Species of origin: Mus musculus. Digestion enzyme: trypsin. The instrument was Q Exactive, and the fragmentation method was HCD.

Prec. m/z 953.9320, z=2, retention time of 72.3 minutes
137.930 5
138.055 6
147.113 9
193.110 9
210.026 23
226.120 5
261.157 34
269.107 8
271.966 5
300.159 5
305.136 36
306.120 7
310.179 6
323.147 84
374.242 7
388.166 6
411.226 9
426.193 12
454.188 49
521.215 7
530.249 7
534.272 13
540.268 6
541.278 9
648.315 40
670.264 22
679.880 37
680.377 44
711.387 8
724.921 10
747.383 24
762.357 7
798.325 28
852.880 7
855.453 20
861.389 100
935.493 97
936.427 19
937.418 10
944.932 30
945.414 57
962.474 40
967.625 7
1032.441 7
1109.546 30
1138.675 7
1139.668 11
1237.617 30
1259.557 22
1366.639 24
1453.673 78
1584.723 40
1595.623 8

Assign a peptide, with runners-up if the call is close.
GQHMSEQFSQVNC(cam)LNK [confident, 99%]

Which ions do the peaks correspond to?
147.113 (y1), 261.157 (y2), 374.242 (y3), 534.272 (y4), 648.315 (y5), 747.383 (y6), 962.474 (y8), 1109.546 (y9), 1237.617 (y10), 1366.639 (y11), 1453.673 (y12), 1584.723 (y13), 861.389 (y14^2), 323.147 (b3), 454.188 (b4), 670.264 (b6), 798.325 (b7), 1259.557 (b11), 852.880 (y14-17^2), 305.136 (b3-18), 306.120 (b3-17), 426.193 (a4), 944.932 (p-18^2), 945.414 (p-17^2), 269.107 (internal HM), 388.166 (internal NC(cam)L)

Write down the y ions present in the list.
y1, y2, y3, y4, y5, y6, y8, y9, y10, y11, y12, y13 and y14.